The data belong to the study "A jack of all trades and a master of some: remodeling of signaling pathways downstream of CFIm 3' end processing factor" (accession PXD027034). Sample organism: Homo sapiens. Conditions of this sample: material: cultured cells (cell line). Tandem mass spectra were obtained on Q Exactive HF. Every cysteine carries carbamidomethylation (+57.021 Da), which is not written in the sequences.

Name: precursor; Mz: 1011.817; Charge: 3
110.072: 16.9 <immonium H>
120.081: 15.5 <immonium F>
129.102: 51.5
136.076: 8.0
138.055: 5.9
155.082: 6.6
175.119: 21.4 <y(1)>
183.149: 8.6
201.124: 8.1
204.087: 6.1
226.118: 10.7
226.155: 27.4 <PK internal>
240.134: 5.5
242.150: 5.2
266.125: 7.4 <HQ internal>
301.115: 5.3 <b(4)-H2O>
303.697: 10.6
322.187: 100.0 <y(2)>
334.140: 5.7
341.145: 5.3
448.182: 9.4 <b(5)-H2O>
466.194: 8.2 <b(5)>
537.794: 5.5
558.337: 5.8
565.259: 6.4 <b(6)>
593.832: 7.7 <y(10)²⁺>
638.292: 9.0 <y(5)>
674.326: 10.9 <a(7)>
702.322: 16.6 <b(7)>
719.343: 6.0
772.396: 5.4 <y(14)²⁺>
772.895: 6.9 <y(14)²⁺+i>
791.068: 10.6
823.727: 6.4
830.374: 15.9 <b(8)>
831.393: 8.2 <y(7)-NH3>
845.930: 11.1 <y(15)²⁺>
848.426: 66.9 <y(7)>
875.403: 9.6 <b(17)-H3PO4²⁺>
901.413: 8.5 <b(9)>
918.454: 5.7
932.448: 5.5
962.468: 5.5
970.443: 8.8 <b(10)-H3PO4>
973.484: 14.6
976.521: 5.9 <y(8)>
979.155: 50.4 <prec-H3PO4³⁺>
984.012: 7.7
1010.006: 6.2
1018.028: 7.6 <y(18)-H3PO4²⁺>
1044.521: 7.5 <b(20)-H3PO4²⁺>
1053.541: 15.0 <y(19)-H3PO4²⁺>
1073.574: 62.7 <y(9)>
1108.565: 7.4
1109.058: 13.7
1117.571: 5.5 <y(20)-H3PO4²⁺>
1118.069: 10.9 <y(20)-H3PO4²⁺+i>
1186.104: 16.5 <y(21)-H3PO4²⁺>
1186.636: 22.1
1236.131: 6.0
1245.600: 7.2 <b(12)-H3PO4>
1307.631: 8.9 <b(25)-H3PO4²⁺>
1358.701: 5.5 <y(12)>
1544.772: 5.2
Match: SGSSFVHQAS[Phospho]FKFGQGDLPKPINSDFR (near certain, 99%)
Elemental formula: C133H198N37O43P; Calculated mass: 3032.4182 Da